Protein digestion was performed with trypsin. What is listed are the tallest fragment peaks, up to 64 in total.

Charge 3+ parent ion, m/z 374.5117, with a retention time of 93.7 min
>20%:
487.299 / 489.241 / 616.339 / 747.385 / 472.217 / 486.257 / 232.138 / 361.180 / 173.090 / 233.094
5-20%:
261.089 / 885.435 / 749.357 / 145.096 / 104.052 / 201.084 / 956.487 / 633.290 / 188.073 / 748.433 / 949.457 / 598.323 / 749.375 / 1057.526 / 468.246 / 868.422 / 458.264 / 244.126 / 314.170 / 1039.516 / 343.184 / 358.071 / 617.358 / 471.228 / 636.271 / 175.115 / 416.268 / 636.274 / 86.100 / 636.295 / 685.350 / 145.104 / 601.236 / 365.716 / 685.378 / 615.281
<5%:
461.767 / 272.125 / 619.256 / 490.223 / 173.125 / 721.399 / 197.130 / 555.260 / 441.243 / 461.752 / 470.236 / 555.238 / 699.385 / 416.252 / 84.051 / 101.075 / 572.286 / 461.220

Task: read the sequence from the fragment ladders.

For the precursor at m/z 374.5117 in charge state 3+, the neutral mass is 1120.513 Da.

For the y series, read from the C-terminus and start from water plus a proton (19.018):
y1 175.115: +156.097 = R
y2 232.138: +57.023 = G
y3 361.180: +129.042 = E
y4 489.241: +128.061 = Q
y5 636.274: +147.033 = M(+15.99)
y6 749.357: +113.083 = L/I
How far from the last y ion to MH+? 372.16 = maybe W + W

Take a proton (1.007) as the start and read the b series from the N-terminus:
b2 173.090: +172.083 = a gap that fits A + T (order open)
b3 244.126: +71.036 = A
b5 486.257: +242.131 = a gap that fits E + L/I, or K + N (order open)
b6 633.290: +147.033 = M(+15.99)

The complement of y 749.357 lies 129.04 from b 244.126: E

Result: [172.083 Da]AELM[+15.9949]QEGR, incomplete where a mass is shown. Leu and Ile weigh the same, so both are written L.

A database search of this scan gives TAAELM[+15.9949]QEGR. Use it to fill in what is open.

172.083: TA, 172.085 by calculation
Peptide mass: 1120.518 Da (calculated).

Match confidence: 99%
Matched peaks: 104.052 -> imm M; 145.096 -> a2; 173.090 -> b2; 175.115 -> y1; 232.138 -> y2; 244.126 -> b3; 272.125 -> int. AAE; 314.170 -> int. AEL; 361.180 -> y3; 458.264 -> a5; 468.246 -> b5-18; 471.228 -> y4-18; 472.217 -> y4-17; 486.257 -> b5; 489.241 -> y4; 615.281 -> b6-18; 619.256 -> y5-17; 633.290 -> b6; 636.274 -> y5; 685.350 -> y6-64; 749.357 -> y6; 885.435 -> y8-64; 949.457 -> y8; 956.487 -> y9-64